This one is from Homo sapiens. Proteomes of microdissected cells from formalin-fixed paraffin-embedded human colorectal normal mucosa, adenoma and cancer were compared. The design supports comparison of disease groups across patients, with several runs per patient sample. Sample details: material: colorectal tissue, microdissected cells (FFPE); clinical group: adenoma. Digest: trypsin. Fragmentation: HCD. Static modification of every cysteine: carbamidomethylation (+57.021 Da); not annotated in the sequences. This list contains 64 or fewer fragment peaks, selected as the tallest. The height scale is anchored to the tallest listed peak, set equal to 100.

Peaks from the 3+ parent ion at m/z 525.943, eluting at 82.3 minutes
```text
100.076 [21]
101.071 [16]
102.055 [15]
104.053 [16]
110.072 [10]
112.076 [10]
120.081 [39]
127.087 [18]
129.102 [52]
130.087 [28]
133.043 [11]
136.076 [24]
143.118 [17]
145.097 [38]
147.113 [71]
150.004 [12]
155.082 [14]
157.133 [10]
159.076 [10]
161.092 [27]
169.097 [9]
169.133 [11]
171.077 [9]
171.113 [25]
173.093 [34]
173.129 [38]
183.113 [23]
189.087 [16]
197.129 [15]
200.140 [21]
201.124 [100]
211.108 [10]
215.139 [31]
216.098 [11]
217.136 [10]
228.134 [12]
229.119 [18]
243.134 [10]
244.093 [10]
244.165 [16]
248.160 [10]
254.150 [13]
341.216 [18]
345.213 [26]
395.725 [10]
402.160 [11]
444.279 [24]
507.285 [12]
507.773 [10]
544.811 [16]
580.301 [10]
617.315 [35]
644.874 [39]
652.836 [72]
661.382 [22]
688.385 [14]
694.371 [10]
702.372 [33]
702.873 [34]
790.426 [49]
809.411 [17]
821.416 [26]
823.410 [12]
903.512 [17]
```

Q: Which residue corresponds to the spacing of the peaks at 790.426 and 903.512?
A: The difference is 113.086, which corresponds to leucine or isoleucine (L/I), residue mass 113.084.

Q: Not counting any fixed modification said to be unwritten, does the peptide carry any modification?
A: The answer is no.

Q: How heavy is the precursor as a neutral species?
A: 1574.807 Da; that is (m/z − 1.00728) times 3.

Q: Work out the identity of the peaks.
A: 147.113 (y1 +K) | 661.382 (y5) | 790.426 (y6 +E) | 903.512 (y7 +I) | 617.315 (y10++ +SDQ) | 652.836 (y11++ +A) | 702.372 (y12++ +V) | 173.093 (b2 +AT) | 129.102 (y1-H2O) | 130.087 (y1-NH3) | 200.140 (y3-NH3++) | 507.285 (y8-H2O++) | 507.773 (y8-NH3++) | 155.082 (b2-H2O) | 254.150 (b3-H2O) | 145.097 (a2) | 244.165 (a3) | 402.160 (internal-ASDQ) | 101.071 (Q immonium) | 102.055 (E immonium) | 104.053 (M immonium) | 702.873 (y12++ isotope)

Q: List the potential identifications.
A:
* ATVASDQIEMNRLK (0.99)

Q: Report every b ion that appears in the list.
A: b2.